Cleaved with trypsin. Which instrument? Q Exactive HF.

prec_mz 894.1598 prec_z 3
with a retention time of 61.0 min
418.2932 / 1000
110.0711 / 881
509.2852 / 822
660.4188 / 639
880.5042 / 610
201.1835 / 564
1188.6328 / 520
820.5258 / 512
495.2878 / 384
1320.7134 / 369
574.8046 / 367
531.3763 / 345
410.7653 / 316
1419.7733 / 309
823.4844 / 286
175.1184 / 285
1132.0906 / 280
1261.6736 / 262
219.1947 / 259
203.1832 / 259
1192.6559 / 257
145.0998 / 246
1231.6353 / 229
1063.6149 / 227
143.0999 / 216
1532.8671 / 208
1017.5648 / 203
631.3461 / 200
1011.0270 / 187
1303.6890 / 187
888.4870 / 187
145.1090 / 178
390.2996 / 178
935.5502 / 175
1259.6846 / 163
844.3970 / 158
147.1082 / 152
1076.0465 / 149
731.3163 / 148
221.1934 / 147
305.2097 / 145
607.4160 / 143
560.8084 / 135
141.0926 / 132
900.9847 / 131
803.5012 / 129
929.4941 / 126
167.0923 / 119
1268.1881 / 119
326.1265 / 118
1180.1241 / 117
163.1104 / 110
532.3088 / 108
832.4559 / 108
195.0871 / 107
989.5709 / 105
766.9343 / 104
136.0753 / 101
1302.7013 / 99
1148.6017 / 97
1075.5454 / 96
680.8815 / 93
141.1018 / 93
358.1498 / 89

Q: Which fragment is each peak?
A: y1 175.1184 | y2 607.4160 | y4 820.5258 | y4(2+) 410.7653 | y5 935.5502 | y6 1063.6149 | y6(2+) 532.3088 | y7 1192.6559 | y8 1320.7134 | y9 1419.7733 | y10 1532.8671 | y10(2+) 766.9343 | y11(2+) 832.4559 | y12(2+) 900.9847 | y13(2+) 929.4941 | y14(2+) 1011.0270 | y15(2+) 1075.5454 | y16(2+) 1132.0906 | b1 418.2932 | b2 531.3763 | b3 660.4188 | b4 823.4844 | b5 880.5042 | b6 1017.5648 | b6(2+) 509.2852 | b7 1148.6017 | b7(2+) 574.8046 | b8 1261.6736 | b8(2+) 631.3461 | b9(2+) 680.8815 | y4-17 803.5012 | y8-18 1302.7013 | y8-17 1303.6890 | a1 390.2996 | a6 989.5709 | prec-17(3+) 888.4870 | internal GH-28 167.0923 | internal GH 195.0871 | internal GHM 326.1265 | internal YGH 358.1498 | imm. H 110.0711 | imm. Y 136.0753 | intact tag 305.2097 | y15(2+) 13C 1076.0465

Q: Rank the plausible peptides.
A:
1. [+304.2054]-LLEYGHMLVQEQDNVK[+304.2054]R	0.99

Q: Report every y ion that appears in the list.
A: y1, y2, y4, y5, y6, y7, y8, y9, y10, y11, y12, y13, y14, y15 and y16.

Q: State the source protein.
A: Ribulose bisphosphate carboxylase/oxygenase activase, chloroplastic (CFC21_052578, A0A9R1G912), residues 383 to 399 (other genes whose proteins hold it: 9).

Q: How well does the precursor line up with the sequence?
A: Calculated m/z: 894.1615; error: -1.9 ppm.

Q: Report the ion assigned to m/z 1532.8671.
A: You are looking at y10 at m/z 1532.8671, which corresponds to the last 10 residues (LVQEQDNVKR), charge 1+.